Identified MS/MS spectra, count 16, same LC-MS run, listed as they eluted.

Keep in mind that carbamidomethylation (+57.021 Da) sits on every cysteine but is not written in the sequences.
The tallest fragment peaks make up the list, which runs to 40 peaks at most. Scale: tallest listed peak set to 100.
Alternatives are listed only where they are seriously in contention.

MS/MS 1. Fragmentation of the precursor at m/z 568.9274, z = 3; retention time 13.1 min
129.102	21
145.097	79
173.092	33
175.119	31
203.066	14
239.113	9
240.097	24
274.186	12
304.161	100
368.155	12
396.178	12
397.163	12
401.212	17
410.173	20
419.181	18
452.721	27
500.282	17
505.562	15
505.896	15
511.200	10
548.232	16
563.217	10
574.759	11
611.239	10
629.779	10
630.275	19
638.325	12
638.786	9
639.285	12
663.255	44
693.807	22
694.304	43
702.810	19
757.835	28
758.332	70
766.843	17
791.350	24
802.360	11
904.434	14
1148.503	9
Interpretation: TAQQQEDIKDEDER
Match confidence: 99%
Monoisotopic mass: 1703.7598 Da; Observed mass: 1703.760 Da; Order not shown by the fragments: E6-D7, E11-D12
Fragment annotation: y2 at 304.161 | a2 at 145.097 | y12-17^2+ at 758.332 | y5 at 663.255 | y11-17^2+ at 694.304 | b2 at 173.092 | y1 at 175.119 | y12-18^2+ at 757.835 | y7^2+ at 452.721 | y6 at 791.350 | y11-18^2+ at 693.807 | y11^2+ at 702.810 | y10-17^2+ at 630.275 | y12^2+ at 766.843 | y4 at 548.232 | y7 at 904.434 | y10^2+ 13C at 639.285 | y6^2+ at 396.178 | y13^2+ at 802.360 | y9^2+ at 574.759 | y10-18^2+ at 629.779 | y9 at 1148.503 | y10^2+ at 638.786

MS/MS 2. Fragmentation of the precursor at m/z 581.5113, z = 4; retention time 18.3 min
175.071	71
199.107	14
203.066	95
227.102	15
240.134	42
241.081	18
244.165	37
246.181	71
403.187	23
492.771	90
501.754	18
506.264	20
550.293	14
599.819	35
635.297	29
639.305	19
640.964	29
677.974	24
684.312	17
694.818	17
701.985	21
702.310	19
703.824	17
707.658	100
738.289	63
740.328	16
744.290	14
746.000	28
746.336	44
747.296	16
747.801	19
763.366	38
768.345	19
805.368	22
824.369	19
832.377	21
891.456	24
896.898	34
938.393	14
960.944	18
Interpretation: SDAEKEQEEEEQKQEMEVK
Match confidence: 99%
Monoisotopic mass: 2322.0169 Da; Observed mass: 2322.016 Da; Order not shown by the fragments: A3-E4, E10-Q12, Q14-E15, M16-E17, V18-K19
Fragment annotation: y17^3+ at 707.658 | b2 at 203.066 | a2 at 175.071 | y2 at 246.181 | y6-17 at 746.336 | y6 at 763.366 | y14^2+ at 896.898 | y15^3+ at 640.964 | y18^3+ at 746.000 | y7 at 891.456 | y13^2+ at 832.377 | y4 at 506.264 | y12^2+ at 768.345 | y10^2+ at 639.305 | y15^2+ at 960.944 | y11-18^2+ at 694.818 | y11^2+ at 703.824

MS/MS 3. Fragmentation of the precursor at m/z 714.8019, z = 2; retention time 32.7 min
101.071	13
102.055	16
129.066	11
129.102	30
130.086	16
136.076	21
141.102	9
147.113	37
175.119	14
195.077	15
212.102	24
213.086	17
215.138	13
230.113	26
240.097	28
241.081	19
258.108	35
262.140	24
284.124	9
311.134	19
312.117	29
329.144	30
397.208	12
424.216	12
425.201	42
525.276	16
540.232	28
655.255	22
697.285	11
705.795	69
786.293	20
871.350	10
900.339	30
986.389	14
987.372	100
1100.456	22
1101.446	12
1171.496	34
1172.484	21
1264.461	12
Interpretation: QEALSNMDDYDK
Match confidence: 99%
Monoisotopic mass: 1427.5875 Da; Observed mass: 1427.589 Da; Order not shown by the fragments: Q1-E2
Fragment annotation: y8 at 987.372 | p-18^2+ at 705.795 | y3 at 425.201 | y1 at 147.113 | b2 at 258.108 | y10 at 1171.496 | b3 at 329.144 | y7 at 900.339 | y1-18 at 129.102 | b3-17 at 312.117 | b2-18 at 240.097 | y4 at 540.232 | a2 at 230.113 | y2 at 262.140 | y9 at 1100.456 | y5 at 655.255 | immonium Y at 136.076 | y6 at 786.293 | b3-18 at 311.134 | b2-17 at 241.081 | y1-17 at 130.086 | immonium E at 102.055 | b9-18 at 986.389 | a1 at 101.071 | b4-18 at 424.216 | b8-18 at 871.350

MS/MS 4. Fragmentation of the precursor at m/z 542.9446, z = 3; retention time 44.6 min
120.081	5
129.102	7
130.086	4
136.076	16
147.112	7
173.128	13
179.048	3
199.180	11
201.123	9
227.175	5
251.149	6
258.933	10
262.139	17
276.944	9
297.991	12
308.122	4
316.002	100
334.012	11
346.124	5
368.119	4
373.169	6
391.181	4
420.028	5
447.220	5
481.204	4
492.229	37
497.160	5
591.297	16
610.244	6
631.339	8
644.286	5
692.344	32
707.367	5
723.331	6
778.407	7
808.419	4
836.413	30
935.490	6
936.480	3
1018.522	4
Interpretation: LILHDDEVTVTEDK
Match confidence: 99%
Monoisotopic mass: 1625.8148 Da; Observed mass: 1625.812 Da; Order not shown by the fragments: H4-D6
Fragment annotation: y4 at 492.229 | y6 at 692.344 | b7 at 836.413 | y2 at 262.139 | y5 at 591.297 | VT-28 internal at 173.128 | a2 at 199.180 | VT internal at 201.123 | y1 at 147.112 | y1-18 at 129.102 | LH internal at 251.149 | y3-18 at 373.169 | b6 at 707.367 | y11^2+ at 644.286 | HDDE internal at 497.160 | TED internal at 346.124 | b2 at 227.175 | a7 at 808.419 | b9-18 at 1018.522 | y3 at 391.181 | HDD internal at 368.119 | y1-17 at 130.086 | LHDD internal at 481.204

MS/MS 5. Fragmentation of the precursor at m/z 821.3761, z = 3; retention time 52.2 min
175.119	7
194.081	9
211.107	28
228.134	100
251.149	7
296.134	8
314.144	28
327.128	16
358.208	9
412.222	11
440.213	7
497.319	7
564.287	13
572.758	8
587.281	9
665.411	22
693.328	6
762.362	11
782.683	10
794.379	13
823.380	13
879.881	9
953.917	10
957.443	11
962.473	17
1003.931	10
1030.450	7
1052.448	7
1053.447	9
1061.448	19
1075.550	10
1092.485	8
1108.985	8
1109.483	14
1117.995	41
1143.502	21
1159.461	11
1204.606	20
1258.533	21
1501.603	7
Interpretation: VQIDTFKENEN(deam)GEYTEHLHSA
Match confidence: 99%
Monoisotopic mass: 2461.1034 Da; Observed mass: 2461.106 Da; Order not shown by the fragments: V1-Q2, T5-F6, K7-E8, G12-E13, H17-L18, H19-A21
Fragment annotation: b2 at 228.134 | y19^2+ at 1117.995 | b2-17 at 211.107 | y3 at 314.144 | y11 at 1258.533 | y10 at 1143.502 | y18^2+ at 1061.448 | y19-17^2+ at 1109.483 | y7 at 794.379 | y5 at 564.287 | y8 at 957.443 | y17^2+ at 1003.931 | b9 at 1075.550 | y15^2+ at 879.881 | y19-18^2+ at 1108.985 | y3-18 at 296.134 | HL internal at 251.149 | y13 at 1501.603 | y18-18^2+ at 1052.448 | y6 at 693.328

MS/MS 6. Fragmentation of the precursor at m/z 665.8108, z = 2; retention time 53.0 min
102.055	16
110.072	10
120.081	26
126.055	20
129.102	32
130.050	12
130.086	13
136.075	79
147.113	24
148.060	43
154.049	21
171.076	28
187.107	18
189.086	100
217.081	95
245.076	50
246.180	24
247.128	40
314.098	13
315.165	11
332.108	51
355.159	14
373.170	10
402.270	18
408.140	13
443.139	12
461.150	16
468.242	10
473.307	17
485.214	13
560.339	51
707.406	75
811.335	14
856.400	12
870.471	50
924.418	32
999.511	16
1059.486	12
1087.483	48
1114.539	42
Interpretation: SEDEYFSAGVVK
Match confidence: 99%
Monoisotopic mass: 1329.6089 Da; Observed mass: 1329.607 Da; Order not shown by the fragments: S1-E2, G9-V10
Fragment annotation: a2 at 189.086 | b2 at 217.081 | immonium Y at 136.075 | y7 at 707.406 | y6 at 560.339 | b3 at 332.108 | ED internal at 245.076 | y8 at 870.471 | y10 at 1114.539 | y1-18 at 129.102 | immonium F at 120.081 | y1 at 147.113 | y2 at 246.180 | y4 at 402.270 | y5 at 473.307 | y9 at 999.511 | immonium E at 102.055 | b4 at 461.150 | y1-17 at 130.086 | b3-18 at 314.098 | DEY internal at 408.140 | b4-18 at 443.139 | SAGV internal at 315.165

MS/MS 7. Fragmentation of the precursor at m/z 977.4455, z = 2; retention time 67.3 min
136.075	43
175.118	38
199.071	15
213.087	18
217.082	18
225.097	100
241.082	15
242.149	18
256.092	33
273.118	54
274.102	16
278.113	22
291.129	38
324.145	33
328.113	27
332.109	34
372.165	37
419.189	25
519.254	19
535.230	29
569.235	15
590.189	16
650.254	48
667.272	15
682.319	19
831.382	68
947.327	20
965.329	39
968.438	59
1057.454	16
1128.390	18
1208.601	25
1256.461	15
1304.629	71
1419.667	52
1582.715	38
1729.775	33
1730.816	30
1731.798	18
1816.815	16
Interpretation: HSFYN(deam)GTTTLPISDEDR
Match confidence: 99%
Monoisotopic mass: 1952.8752 Da; Observed mass: 1952.876 Da; Order not shown by the fragments: G6-L10, P11-D14, E15-D16
Fragment annotation: b2 at 225.097 | y12 at 1304.629 | y7 at 831.382 | p-18^2+ at 968.438 | y2-17 at 273.118 | y13 at 1419.667 | b5 at 650.254 | immonium Y at 136.075 | y1 at 175.118 | y14 at 1582.715 | b3 at 372.165 | SDE internal at 332.109 | N(deam)GT-18 internal at 256.092 | y15 at 1729.775 | b4 at 535.230 | y3 at 419.189 | N(deam)GT internal at 274.102 | y16 at 1816.815

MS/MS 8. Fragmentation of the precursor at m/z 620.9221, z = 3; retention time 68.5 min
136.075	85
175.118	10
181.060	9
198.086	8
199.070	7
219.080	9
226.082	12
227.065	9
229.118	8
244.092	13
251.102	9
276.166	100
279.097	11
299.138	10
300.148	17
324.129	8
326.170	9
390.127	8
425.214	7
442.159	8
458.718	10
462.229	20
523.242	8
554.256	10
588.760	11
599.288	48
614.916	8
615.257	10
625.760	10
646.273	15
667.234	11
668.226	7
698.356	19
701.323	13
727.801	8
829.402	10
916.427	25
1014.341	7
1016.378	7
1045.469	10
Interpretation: QDYYDMESMVHADTR
Match confidence: 99%
Monoisotopic mass: 1859.7454 Da; Observed mass: 1859.744 Da; Order not shown by the fragments: Q1-D2, A12-D13
Fragment annotation: y2 at 276.166 | immonium Y at 136.075 | y5 at 599.288 | y8 at 916.427 | y4 at 462.229 | y6 at 698.356 | y5^2+ at 300.148 | y11^2+ at 646.273 | b2 at 244.092 | b2-18 at 226.082 | y10^2+ at 588.760 | b5-18 at 667.234 | DY internal at 279.097 | y9 at 1045.469 | y8^2+ at 458.718 | y7 at 829.402 | y1 at 175.118 | SM internal at 219.080 | DY-28 internal at 251.102 | b2-17 at 227.065 | HAD internal at 324.129 | y9^2+ at 523.242 | y12^2+ at 727.801 | DYY internal at 442.159 | b3-17 at 390.127 | p-18^3+ at 614.916 | b8-18 at 1014.341

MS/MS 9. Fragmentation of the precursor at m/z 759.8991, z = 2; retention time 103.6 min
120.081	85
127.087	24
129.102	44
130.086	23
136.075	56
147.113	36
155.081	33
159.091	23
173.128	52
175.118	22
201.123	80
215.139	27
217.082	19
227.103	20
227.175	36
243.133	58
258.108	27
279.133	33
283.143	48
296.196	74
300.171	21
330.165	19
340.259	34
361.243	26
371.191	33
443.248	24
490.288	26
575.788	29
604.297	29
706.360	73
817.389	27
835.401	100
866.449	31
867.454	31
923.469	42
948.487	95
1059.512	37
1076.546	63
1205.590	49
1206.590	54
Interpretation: LSLEQLESEETLK
Match confidence: 99%
Monoisotopic mass: 1517.7825 Da; Observed mass: 1517.784 Da; Order not shown by the fragments: L1-S2, S8-E9, T11-L12
Fragment annotation: y7 at 835.401 | y8 at 948.487 | b2 at 201.123 | b3-18 at 296.196 | y6 at 706.360 | y9 at 1076.546 | LE internal at 243.133 | y10 13C at 1206.590 | a2 at 173.128 | y10 at 1205.590 | y1-18 at 129.102 | y9-17 at 1059.512 | y1 at 147.113 | LEQ internal at 371.191 | y7-18 at 817.389 | TL internal at 215.139 | EQ internal at 258.108 | y3 at 361.243 | y4 at 490.288 | b4 at 443.248 | y1-17 at 130.086 | SLE internal at 330.165 | ES internal at 217.082

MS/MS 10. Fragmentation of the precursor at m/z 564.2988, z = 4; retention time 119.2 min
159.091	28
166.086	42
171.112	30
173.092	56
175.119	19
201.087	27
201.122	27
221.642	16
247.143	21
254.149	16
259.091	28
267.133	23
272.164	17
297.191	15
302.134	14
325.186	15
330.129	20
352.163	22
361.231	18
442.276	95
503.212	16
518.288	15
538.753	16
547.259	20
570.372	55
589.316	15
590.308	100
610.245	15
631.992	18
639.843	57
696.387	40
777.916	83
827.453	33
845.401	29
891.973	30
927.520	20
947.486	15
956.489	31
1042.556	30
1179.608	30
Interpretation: GLTAEEVYLVHDELDKPLGR
Match confidence: 99%
Monoisotopic mass: 2253.1641 Da; Observed mass: 2253.166 Da; Order not shown by the fragments: G1-L2, E13-D15, P17-G19
Fragment annotation: y10^2+ at 590.308 | y4 at 442.276 | y13^2+ at 777.916 | y11^2+ at 639.843 | TA internal at 173.092 | y5 at 570.372 | y12^2+ at 696.387 | y14^2+ at 827.453 | y16^2+ at 956.489 | y9 at 1042.556 | y15^2+ at 891.973 | b2 at 171.112 | y10 at 1179.608 | b8-18 at 845.401 | EE internal at 259.091 | AE internal at 201.087 | VHD internal at 352.163 | y8 at 927.520 | AEE internal at 330.129 | y1 at 175.119 | b3 at 272.164 | y4^2+ at 221.642 | b3-18 at 254.149 | y16-18^2+ at 947.486 | b4-18 at 325.186 | TAE internal at 302.134

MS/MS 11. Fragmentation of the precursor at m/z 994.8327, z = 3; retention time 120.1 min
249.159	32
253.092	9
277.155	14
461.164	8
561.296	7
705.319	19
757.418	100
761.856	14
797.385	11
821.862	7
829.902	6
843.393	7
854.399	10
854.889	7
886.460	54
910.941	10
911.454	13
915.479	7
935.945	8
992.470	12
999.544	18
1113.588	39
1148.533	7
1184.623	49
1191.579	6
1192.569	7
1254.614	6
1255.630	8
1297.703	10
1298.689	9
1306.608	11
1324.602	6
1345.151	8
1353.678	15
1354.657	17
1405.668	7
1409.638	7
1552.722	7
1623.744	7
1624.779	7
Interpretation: IYPTPEHKEEEAGGFIANLEPVSLADR
Match confidence: 90%
Monoisotopic mass: 2981.4771 Da; Observed mass: 2981.476 Da; Order not shown by the fragments: I1-Y2, P3-T4, P5-F15, P21-V22, S23-R27
Fragment annotation: y7 at 757.418 | y8 at 886.460 | y11 at 1184.623 | y10 at 1113.588 | a2 at 249.159 | y9 at 999.544 | y25^2+ at 1353.678 | b2 at 277.155 | b18^2+ at 992.470 | y12 at 1297.703 | y25-17^2+ at 1345.151 | b15^2+ at 843.393 | y5 at 561.296 | y23^2+ at 1254.614

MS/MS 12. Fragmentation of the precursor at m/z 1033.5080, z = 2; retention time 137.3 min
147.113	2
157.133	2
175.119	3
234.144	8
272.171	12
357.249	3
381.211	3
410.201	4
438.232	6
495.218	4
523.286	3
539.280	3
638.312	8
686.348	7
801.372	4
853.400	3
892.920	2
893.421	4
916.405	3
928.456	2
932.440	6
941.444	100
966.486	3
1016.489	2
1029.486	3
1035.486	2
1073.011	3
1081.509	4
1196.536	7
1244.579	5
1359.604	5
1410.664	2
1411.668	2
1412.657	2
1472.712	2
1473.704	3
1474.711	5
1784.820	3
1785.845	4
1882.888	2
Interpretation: AIPPSQLDSQIDDFTGFSK
Match confidence: 99%
Monoisotopic mass: 2065.0004 Da; Observed mass: 2065.001 Da; Order not shown by the fragments: A1-I2, P4-L7, S9-Q10
Fragment annotation: y17^2+ at 941.444 | y2 at 234.144 | PPSQLD internal at 638.312 | y6 at 686.348 | y4 at 438.232 | y17-18^2+ at 932.440 | y11 at 1244.579 | y12 at 1359.604 | y16^2+ 13C at 893.421 | y7 at 801.372 | PPSQ internal at 410.201 | y5 at 539.280 | y16 at 1784.820 | y8 at 916.405 | PPSQL internal at 523.286 | y3 at 381.211 | y9 at 1029.486 | y16^2+ at 892.920 | y1 at 147.113 | a2 at 157.133

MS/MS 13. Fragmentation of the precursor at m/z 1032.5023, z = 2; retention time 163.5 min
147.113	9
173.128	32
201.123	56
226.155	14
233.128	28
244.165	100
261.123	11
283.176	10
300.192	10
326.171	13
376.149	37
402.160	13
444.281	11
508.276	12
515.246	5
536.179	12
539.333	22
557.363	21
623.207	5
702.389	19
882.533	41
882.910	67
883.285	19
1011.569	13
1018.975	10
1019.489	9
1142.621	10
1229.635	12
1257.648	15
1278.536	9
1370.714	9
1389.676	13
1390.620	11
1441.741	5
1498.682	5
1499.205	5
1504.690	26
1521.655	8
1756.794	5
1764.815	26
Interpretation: SLVPYDCSMEPIDLSIPK
Match confidence: 99%
Monoisotopic mass: 2062.9955 Da; Observed mass: 2062.990 Da; Order not shown by the fragments: S1-L2, P4-Y5, P11-D13, S15-I16
Fragment annotation: y2 at 244.165 | y15^2+ at 882.910 | b2 at 201.123 | y8 at 882.533 | PYD internal at 376.149 | a2 at 173.128 | PY-28 internal at 233.128 | y15 at 1764.815 | y13 at 1504.690 | y5 at 557.363 | y2-18 at 226.155 | y9 at 1011.569 | PID internal at 326.171 | y12 at 1389.676 | PYDC internal at 536.179 | y11 at 1229.635 | y4 at 444.281 | PY internal at 261.123 | y10 at 1142.621 | b3 at 300.192 | y1 at 147.113

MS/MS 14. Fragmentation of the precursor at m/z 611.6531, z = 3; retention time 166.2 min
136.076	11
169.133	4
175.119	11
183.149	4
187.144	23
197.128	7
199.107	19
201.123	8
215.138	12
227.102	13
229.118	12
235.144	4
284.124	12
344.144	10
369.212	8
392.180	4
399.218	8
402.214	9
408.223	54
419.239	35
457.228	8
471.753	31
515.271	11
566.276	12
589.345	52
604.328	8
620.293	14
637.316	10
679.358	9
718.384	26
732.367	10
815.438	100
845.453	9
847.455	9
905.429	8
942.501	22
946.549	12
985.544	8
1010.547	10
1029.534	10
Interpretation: VEDLYVEGLPEGIPFR
Match confidence: 99%
Monoisotopic mass: 1831.9356 Da; Observed mass: 1831.937 Da; Order not shown by the fragments: V1-E2, V6-E7, G12-I13, P14-F15
Fragment annotation: y7 at 815.438 | y7^2+ at 408.223 | y5 at 589.345 | y3 at 419.239 | y6 at 718.384 | PE-28 internal at 199.107 | b5 at 620.293 | PE internal at 227.102 | PEG internal at 284.124 | b2 at 229.118 | y1 at 175.119 | immonium Y at 136.076 | b3 at 344.144 | y3-17 at 402.214 | b4 at 457.228 | b8 at 905.429 | y7-18^2+ at 399.218 | y9 at 985.544 | a2 at 201.123 | DLY internal at 392.180

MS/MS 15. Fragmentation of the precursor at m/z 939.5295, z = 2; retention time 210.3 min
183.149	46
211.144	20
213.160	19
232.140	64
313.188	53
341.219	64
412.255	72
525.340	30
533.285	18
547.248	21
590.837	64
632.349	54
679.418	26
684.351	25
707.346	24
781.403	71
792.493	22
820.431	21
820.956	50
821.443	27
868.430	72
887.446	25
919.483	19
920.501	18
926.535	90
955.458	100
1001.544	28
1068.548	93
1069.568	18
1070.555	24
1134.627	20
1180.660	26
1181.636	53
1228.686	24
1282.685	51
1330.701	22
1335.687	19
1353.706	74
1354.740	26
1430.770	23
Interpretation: VLQALATLLSSPHGGALVM
Match confidence: 99%
Monoisotopic mass: 1877.0445 Da; Observed mass: 1877.044 Da; Order not shown by the fragments: V1-L2, H13-M19
Fragment annotation: y10 at 955.458 | y11 at 1068.548 | y14 at 1353.706 | y9 at 868.430 | b4 at 412.255 | y8 at 781.403 | b3 at 341.219 | LQA internal at 313.188 | y12 at 1181.636 | y13 at 1282.685 | b5 at 525.340 | b7-18 at 679.418 | y7 at 684.351 | b8-18 at 792.493 | b2 at 213.160 | PHGGAL internal at 533.285

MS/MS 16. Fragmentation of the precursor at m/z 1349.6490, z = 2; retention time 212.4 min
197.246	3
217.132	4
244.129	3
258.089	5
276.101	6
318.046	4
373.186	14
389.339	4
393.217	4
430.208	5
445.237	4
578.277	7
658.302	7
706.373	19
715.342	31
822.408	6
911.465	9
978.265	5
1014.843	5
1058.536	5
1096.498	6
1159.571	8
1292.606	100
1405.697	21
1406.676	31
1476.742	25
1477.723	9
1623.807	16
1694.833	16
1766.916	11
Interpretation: GSMVGPFQEAAFALPVSGMDKPVFTD
Match confidence: 90%
Monoisotopic mass: 2697.2819 Da; Observed mass: 2697.283 Da; Order not shown by the fragments: G1-M3, V4-A10, P15-V16, S17-D20, P22-D26
Fragment annotation: y12 at 1292.606 | b14 at 1406.676 | y14 at 1476.742 | y13 at 1405.697 | y6 at 706.373 | y16 at 1694.833 | y15 at 1623.807 | PFQ internal at 373.186 | b7-18 at 658.302 | y5 at 578.277 | b3 at 276.101 | y10 at 1096.498 | GPFQ internal at 430.208 | b3-18 at 258.089 | DK internal at 244.129

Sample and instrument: Organism(s): Homo sapiens. The sample: strain: K562; treatment: none (nuclear proteome); extract: nuclear extract, FASP digest; method: label-free, SAX fractionation; fraction: SAX pH 3. MS/MS fragmentation: HCD.